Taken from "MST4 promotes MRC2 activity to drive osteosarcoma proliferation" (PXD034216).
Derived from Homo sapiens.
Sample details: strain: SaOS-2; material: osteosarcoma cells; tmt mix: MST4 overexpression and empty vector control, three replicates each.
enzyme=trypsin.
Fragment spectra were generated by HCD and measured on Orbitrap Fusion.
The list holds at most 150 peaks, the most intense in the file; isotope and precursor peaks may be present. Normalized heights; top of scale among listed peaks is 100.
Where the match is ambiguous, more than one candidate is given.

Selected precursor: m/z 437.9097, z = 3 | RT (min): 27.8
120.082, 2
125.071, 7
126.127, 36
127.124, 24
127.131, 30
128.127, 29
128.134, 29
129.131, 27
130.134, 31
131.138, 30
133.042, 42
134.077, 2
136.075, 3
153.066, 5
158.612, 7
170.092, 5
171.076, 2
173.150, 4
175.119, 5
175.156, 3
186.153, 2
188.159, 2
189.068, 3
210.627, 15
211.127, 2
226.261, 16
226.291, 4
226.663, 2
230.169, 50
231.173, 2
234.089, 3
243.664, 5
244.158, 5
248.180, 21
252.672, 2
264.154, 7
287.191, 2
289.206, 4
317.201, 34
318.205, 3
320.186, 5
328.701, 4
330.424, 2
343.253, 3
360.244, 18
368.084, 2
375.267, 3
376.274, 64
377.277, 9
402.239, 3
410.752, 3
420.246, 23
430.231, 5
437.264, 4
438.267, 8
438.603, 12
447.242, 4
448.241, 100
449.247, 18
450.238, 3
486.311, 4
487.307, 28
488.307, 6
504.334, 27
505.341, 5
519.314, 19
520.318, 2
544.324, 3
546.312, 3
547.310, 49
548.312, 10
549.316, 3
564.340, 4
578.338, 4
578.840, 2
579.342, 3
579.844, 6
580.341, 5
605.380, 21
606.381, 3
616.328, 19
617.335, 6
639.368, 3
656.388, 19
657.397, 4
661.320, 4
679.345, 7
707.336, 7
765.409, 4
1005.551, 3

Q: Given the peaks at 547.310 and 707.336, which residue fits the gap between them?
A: A gap of 160.026 fits cysteine (C) with carbamidomethylation, residue mass 160.031.

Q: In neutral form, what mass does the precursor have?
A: From (m/z − 1.00728) × 3 we get 1310.707 Da.

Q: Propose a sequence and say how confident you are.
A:
  (tmt)-SMVC(cam)TQK(tmt) (confident, 99%)

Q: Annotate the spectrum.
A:
mz,ion
126.13,tag reporter
127.12,tag reporter
127.13,tag reporter
128.13,tag reporter
128.13,tag reporter
129.13,tag reporter
130.13,tag reporter
131.14,tag reporter
133.04,imm. C(cam)
230.17,intact tag
231.17,intact tag 13C
244.16,y2-NH3++
252.67,y2++
289.21,a1+
317.20,b1+
318.21,b1+ 13C
376.27,y1+
377.28,y1+ 13C
420.25,a2+
430.23,b2-H2O+
448.24,b2+
449.25,b2+ 13C
487.31,y2-NH3+
488.31,y2-NH3+ 13C
504.33,y2+
505.34,y2+ 13C
519.31,a3+
520.32,a3+ 13C
547.31,b3+
548.31,b3+ 13C
549.32,b3+ 13C2
605.38,y3+
606.38,y3+ 13C
679.35,a4+
707.34,b4+
765.41,y4+

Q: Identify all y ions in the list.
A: y1, y2, y3 and y4.